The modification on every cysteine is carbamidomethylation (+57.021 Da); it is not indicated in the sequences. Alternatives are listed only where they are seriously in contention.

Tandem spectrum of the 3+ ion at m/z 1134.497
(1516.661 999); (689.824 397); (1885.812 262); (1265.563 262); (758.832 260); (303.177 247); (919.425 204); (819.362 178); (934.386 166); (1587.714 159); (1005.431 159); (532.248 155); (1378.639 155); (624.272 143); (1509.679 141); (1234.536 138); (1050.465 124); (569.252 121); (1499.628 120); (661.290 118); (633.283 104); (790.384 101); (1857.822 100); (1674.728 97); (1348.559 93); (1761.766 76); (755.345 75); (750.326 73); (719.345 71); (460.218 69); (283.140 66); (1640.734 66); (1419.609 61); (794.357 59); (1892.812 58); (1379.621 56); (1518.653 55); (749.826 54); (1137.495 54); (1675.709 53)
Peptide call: RYEQAAAEMSQLMMSSAPANTQADSAEGGDQR, probability 99%
Modified residues: none | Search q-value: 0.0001 | Observed mass: 3400.469 Da
Annotated peaks: internal-PAN (283.140), y2 (303.177), b8 2+ (460.218), y5 (532.248), b10 2+ (569.252), b11-H2O 2+ (624.272), b11 2+ (633.283), y6 (661.290), b12 2+ (689.824), b6 (719.345), y15-H2O 2+ (749.826), y15-NH3 2+ (750.326), b13 2+ (755.345), y15 2+ (758.832), b7 (790.384), y16 2+ (794.357), y8 (819.362), b8 (919.425), y9 (934.386), y10 (1005.431), b9 (1050.465), b10 (1137.495), y12 (1234.536), b11 (1265.563), y13 (1348.559), b12 (1378.639), y14 (1419.609), y15-NH3 (1499.628), b13 (1509.679), y15 (1516.661), y16 (1587.714), b14 (1640.734), y17 (1674.728), y18 (1761.766), a17 (1857.822), b17 (1885.812), y19 (1892.812)

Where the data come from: Organisms in this study: Leishmania tarentolae and Trypanosoma cruzi cruzi. Digest: trypsin. Instrument used: Q Exactive.